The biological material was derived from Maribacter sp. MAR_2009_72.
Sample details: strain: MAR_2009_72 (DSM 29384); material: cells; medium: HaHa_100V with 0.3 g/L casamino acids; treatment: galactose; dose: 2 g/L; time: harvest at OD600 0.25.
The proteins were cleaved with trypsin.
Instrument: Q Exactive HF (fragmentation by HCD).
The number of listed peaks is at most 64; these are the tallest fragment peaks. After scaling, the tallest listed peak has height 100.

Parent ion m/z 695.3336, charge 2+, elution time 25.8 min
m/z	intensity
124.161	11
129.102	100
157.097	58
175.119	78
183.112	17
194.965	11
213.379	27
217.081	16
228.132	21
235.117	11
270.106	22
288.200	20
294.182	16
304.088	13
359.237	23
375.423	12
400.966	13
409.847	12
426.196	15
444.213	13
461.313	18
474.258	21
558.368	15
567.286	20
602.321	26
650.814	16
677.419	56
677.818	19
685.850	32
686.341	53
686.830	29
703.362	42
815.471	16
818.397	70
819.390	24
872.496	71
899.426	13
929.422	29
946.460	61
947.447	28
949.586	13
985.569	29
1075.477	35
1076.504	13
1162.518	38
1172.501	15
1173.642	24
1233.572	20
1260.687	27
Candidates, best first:
1. GVASEQDTQDAIR (confidence 99%)
Chemical formula: C55H92N18O24
Calculated mass: 1388.6532 Da
Bond coverage: 11 of 12
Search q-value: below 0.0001
Ion assignments: 129.102 -> a2, 157.097 -> b2, 175.119 -> y1, 217.081 -> internal SE, 228.132 -> b3, 288.200 -> y2, 359.237 -> y3, 426.196 -> b5-H2O, 444.213 -> b5, 474.258 -> y4, 602.321 -> y5, 686.341 -> precursor-H2O++, 686.830 -> precursor-NH3++, 703.362 -> y6, 818.397 -> y7, 929.422 -> y8-NH3, 946.460 -> y8, 1075.477 -> y9, 1162.518 -> y10, 1233.572 -> y11